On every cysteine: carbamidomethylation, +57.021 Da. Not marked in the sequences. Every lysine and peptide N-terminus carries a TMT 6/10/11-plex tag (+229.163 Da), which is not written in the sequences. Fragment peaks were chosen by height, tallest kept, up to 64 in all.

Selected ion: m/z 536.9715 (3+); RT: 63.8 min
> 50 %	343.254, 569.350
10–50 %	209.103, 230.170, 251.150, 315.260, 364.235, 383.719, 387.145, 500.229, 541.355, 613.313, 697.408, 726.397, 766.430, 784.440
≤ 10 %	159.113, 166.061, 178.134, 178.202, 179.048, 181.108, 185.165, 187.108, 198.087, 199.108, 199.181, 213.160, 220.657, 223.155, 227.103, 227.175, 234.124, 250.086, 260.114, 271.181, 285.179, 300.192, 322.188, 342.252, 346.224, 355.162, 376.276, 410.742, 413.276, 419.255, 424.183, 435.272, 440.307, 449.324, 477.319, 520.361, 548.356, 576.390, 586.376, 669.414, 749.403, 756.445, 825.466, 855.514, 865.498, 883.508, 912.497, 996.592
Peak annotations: {"179.05": "y_1 +C", "250.09": "y_2 +A", "387.15": "y_3 +H", "500.23": "y_4 +L", "613.31": "y_5 +L", "726.40": "y_6 +L", "825.47": "y_7 +V", "912.50": "y_8 +S", "343.25": "b_1 +I", "440.31": "b_2 +P", "569.35": "b_3 +E", "697.41": "b_4 +Q", "784.44": "b_5 +S", "883.51": "b_6 +V", "996.59": "b_7 +L", "766.43": "b_5-H2O", "865.50": "b_6-H2O", "315.26": "a_1", "541.36": "a_3", "669.41": "a_4", "756.45": "a_5", "855.51": "a_6", "159.11": "int. SV-CO", "181.11": "int. HA-CO", "185.17": "int. VL-CO", "187.11": "int. SV", "199.11": "int. PE-CO", "199.18": "int. LL-CO", "209.10": "int. HA", "213.16": "int. VL", "223.16": "int. LH-CO", "227.10": "int. PE", "227.18": "int. LL", "251.15": "int. LH", "300.19": "int. SVL", "322.19": "int. LHA", "355.16": "int. PEQ", "364.24": "int. LLH", "413.28": "int. SVLL", "435.27": "int. LLHA", "477.32": "int. LLLH", "230.17": "cleaved tag"}
Call: IPEQSVLLLHAC
Match probability: 0.99
PTMs: only the fixed ones
Precursor mass error: +1.2 ppm
Cleavages seen: 11 of 11
Peptide ends: one end was not made by the enzyme
Residues whose order the peaks leave open: none

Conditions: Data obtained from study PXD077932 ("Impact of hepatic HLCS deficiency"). Sampled organism(s): Mus musculus. Conditions of this sample: run type: fraction series; material: liver; genotype: Hlcs floxed; time: 24 h fasted; tmt mix: eGFP-injected control and iCre-injected Hlcs liver knockout; fraction: 6. The proteins were cleaved with trypsin. MS2 spectra: HCD, acquired on Orbitrap Fusion Lumos.